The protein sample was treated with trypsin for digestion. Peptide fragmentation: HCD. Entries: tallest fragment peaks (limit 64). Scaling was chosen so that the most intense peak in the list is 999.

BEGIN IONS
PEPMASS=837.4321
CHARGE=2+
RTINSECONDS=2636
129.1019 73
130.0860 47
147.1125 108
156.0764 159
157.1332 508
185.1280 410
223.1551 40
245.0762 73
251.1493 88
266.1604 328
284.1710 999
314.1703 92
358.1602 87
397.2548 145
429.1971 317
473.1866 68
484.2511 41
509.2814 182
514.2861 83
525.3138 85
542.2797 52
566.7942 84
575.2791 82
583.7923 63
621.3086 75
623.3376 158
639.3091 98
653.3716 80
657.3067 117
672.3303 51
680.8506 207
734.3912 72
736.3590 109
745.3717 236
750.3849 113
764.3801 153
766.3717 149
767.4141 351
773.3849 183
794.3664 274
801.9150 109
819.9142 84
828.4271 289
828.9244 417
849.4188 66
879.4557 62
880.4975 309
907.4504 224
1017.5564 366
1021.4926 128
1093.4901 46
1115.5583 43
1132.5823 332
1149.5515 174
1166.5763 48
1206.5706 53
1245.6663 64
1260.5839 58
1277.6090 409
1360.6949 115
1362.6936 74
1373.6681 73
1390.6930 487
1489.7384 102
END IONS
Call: ALEDLDHLNQQIHK (very high, 99%)
Molecular formula: C72H116N22O24
Calculated mass: 1672.8533 Da
Precursor mass error: -2.2 ppm
Matched intensity: 92%
Cleavages seen: 13 of 13
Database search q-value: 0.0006
Order not shown by the fragments: none
Assignments:
147.1125  y1
284.1710  y2
397.2548  y3
525.3138  y4
653.3716  y5
767.4141  y6
880.4975  y7
1017.5564  y8
509.2814  y8++
1132.5823  y9
566.7942  y9++
1245.6663  y10
623.3376  y10++
1360.6949  y11
680.8506  y11++
1489.7384  y12
745.3717  y12++
801.9150  y13++
185.1280  b2
314.1703  b3
429.1971  b4
542.2797  b5
657.3067  b6
794.3664  b7
907.4504  b8
1021.4926  b9
1149.5515  b10
575.2791  b10++
1277.6090  b11
639.3091  b11++
1390.6930  b12
764.3801  b13++
129.1019  y1-H2O
130.0860  y1-NH3
266.1604  y2-H2O
750.3849  y6-NH3
1115.5583  y9-NH3
736.3590  y12-H2O++
1260.5839  b11-NH3
1373.6681  b12-NH3
157.1332  a2
514.2861  a5
766.3717  a7
879.4557  a8
1362.6936  a12
828.4271  precursor-H2O++
828.9244  precursor-NH3++
223.1551  int(HL-CO)
245.0762  int(ED)
251.1493  int(HL)
358.1602  int(LED)
473.1866  int(EDLD)
484.2511  int(LNQQ)